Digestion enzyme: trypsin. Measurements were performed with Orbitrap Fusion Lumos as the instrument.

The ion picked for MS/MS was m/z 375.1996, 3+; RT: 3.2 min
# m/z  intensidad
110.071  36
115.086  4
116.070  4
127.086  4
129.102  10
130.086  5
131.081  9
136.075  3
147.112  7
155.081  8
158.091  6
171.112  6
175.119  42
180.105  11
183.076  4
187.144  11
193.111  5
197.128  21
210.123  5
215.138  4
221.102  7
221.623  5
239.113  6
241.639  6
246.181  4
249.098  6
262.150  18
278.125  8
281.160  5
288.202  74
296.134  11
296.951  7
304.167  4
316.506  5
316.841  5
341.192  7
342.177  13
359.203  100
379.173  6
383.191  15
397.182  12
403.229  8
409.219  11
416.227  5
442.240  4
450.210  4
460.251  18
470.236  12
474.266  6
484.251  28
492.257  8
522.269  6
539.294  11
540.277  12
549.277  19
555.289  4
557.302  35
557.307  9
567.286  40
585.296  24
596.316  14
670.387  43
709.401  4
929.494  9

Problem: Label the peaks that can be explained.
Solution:
y1 +R 175.12
y2 +S 262.15
y3 +P 359.20
y3 2+ 180.11
y4 +T 460.25
y5 +P 557.30
b3 +SAH 296.13
b4 +T 397.18
b6 +LG 567.29
y1-NH3 158.09
y3-H2O 341.19
y3-NH3 342.18
y4-H2O 442.24
y4-H2O 2+ 221.62
y5-H2O 539.29
y5-NH3 540.28
y6-H2O 596.32
y7-H2O 709.40
b3-H2O 278.13
b4-H2O 379.17
b5-H2O 492.26
b6-H2O 549.28
a2 131.08
internal GP-CO 127.09
internal GP 155.08
internal LG 171.11
internal TL-CO 187.14
internal TL-H2O 197.13
internal TL 215.14
internal HT-H2O 221.10
internal HT 239.11
internal PTPS 383.19
internal HTLG 409.22
imm(H) 110.07

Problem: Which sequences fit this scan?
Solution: SAHTLGPTPSR (99%)

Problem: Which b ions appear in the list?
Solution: b3, b4 and b6.